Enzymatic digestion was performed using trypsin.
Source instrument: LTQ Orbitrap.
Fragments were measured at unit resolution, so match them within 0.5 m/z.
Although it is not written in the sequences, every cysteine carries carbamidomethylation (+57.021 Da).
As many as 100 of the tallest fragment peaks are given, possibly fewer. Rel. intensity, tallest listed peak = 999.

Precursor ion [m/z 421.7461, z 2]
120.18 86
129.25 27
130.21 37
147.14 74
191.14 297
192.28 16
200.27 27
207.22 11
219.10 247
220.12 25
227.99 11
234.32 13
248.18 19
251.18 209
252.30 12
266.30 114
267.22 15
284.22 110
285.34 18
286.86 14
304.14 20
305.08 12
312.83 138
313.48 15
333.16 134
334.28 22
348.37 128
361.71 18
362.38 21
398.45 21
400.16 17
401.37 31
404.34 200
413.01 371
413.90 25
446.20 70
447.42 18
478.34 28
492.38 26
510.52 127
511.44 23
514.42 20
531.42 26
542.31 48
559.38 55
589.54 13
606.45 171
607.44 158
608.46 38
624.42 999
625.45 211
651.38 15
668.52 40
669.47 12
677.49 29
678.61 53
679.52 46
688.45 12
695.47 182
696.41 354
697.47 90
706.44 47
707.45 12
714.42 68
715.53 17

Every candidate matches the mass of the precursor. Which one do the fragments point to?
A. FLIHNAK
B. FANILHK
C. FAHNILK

The answer is B.

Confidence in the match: 99%
What each peak is: 624.42 y5 | 413.01 prec-H2O++ | 696.41 b6 | 191.14 a2 | 219.10 b2 | 625.45 y5 isotope | 695.47 y6 | 606.45 y5-H2O | 312.83 y5++ | 333.16 b3 | 348.37 y6++ | 510.52 y4 | 284.22 y2 | 697.47 b6 isotope | 147.14 y1 | 446.20 b4 | 559.38 b5 | 542.31 b5-NH3 | 130.21 y1-NH3 | 677.49 y6-H2O | 492.38 y4-H2O | 511.44 y4 isotope